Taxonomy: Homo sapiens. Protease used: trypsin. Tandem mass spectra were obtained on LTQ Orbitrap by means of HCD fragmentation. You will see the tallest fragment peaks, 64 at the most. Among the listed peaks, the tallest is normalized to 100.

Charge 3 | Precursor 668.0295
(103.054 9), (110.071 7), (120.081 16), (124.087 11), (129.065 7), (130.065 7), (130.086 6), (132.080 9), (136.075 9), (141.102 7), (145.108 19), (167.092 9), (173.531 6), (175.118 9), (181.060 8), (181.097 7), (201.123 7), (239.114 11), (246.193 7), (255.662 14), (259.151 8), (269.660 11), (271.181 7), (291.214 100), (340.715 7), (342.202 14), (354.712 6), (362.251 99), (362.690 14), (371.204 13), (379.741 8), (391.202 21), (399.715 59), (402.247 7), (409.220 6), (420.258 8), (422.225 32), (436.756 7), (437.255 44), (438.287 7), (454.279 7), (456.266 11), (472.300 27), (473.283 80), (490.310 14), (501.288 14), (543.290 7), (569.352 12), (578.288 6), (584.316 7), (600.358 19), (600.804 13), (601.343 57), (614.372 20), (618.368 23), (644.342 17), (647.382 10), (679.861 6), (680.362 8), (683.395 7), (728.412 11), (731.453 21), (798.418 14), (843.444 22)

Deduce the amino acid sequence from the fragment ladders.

The neutral mass is 2001.067 Da for the 3+ precursor at m/z 668.0295.

y ladder, read from the C-terminal end, beginning with water plus a proton (19.018):
y1 291.214: +272.196 = K(+144.10)
y2 362.251: +71.037 = A
y3 490.310: +128.059 = Q
y4 618.368: +128.058 = Q
y5 731.453: +113.085 = L/I
Last y -> MH+ (whole peptide): 1270.62 = unidentified residues

Take a proton (1.007) as the start and read the b series from the N-terminus:
b1 259.151: +258.144 = N with the terminal +144.10
b? 501.288: +242.137 = possibly E + L/I (order not shown)
b? 614.372: +113.084 = L/I
b? 728.412: +114.040 = N
b? 843.444: +115.032 = D

b 843.444 plus y 731.453 differs from the neutral mass plus two protons by 428.18 = unidentified residues

That gives [iTRAQ4plex]-N<gap 242.137>LND<gap 428.18>LQQAK[iTRAQ4plex]; these steps do not settle the rest. Mass does not tell L from I, so L stands for either.

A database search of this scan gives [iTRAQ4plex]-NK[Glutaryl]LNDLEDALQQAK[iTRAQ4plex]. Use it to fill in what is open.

242.137 Da is K[Glutaryl], whose residues add up to 242.127.
428.18 Da is LEDA, whose residues add up to 428.191.
The peptide's calculated mass is 2001.062 Da.

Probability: 0.90
Ions assigned: 291.214 y1, 362.251 y2, 490.310 y3, 618.368 y4, 731.453 y5, 259.151 b1, 501.288 b2, 614.372 b3, 728.412 b4, 843.444 b5, 422.225 b5++, 543.290 b7++, 600.804 b8++, 601.343 y4-NH3, 473.283 a2